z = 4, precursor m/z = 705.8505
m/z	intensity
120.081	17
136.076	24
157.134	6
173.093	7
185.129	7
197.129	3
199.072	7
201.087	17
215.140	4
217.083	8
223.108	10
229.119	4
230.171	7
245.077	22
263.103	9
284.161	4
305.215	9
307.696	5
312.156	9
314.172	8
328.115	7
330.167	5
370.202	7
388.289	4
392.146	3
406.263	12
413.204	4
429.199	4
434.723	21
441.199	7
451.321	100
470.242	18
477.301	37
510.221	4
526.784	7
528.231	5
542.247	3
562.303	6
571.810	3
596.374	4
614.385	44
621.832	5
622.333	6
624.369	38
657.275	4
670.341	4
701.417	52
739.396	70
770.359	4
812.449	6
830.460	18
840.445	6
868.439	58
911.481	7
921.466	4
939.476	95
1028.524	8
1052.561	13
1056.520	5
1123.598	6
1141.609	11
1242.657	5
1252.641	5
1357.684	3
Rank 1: [TMTpro]-TAFDEAIAELDTLS[Phospho]EESYK[TMTpro] (prob. 98%)
Modifications: a TMTpro tag on the N-terminus, phosphorylation on S14 and a TMTpro tag on K19
Molecular formula: C109[13C]14H193N22[15N]4O46P
Monoisotopic mass: 2819.3651 Da
Error: +2.8 ppm
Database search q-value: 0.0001
From protein: 14-3-3 protein zeta/delta (Ywhaz, P63101)
Organism: Mus musculus
Neutral mass: 2819.373 Da
Residues whose order the peaks leave open: L10-E15
Labelled peaks: 120.081 imm. F, 136.076 imm. Y, 157.134 int AI-CO, 173.093 int EA-CO, 185.129 int AI, 197.129 int TL-H2O, 199.072 int DT-H2O, 201.087 int EA, 215.140 int TL, 217.083 int DT, 229.119 int LD, 245.077 int DE, 263.103 int FD, 305.215 tag ion, 307.696 y2++, 312.156 int LDT-H2O, 314.172 int EAI, 330.167 int LDT, 392.146 int FDE, 406.263 b1, 429.199 int DEAI, 451.321 y1, 477.301 b2, 596.374 a3, 614.385 y2, 621.832 y8-H3PO4++, 622.333 y8-H3PO4++ iso1, 624.369 b3, 701.417 y3, 739.396 b4, 812.449 y4-H2O, 830.460 y4, 840.445 a5, 868.439 b5, 911.481 a6, 921.466 b6-H2O, 939.476 b6, 1028.524 y6-H3PO4, 1052.561 b7, 1123.598 b8, 1141.609 y7-H3PO4, 1242.657 y8-H3PO4, 1252.641 b9, 1357.684 y9-H3PO4

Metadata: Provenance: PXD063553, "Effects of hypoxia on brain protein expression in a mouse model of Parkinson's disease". organism=Mus musculus. The digest was prepared with trypsin. The data were collected using HCD fragmentation.